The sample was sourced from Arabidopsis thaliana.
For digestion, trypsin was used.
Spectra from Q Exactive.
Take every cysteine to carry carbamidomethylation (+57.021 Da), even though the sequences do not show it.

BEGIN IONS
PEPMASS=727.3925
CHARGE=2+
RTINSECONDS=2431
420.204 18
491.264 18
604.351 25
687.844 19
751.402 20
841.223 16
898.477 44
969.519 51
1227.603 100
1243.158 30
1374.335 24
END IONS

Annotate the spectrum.
491.26 = y5; 604.35 = y6 +L; 751.40 = y7 +F; 898.48 = y8 +F; 969.52 = y9 +A; 1227.60 = y11 +EE

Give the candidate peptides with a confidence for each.
IIEEAFFLATSGR [0.99]

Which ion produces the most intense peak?
m/z 1227.603 = y11; the last 11 residues (EEAFFLATSGR), charge 1+.

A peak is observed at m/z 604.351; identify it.
That's y6 at m/z 604.351, in other words the last 6 residues (LATSGR), charge 1+.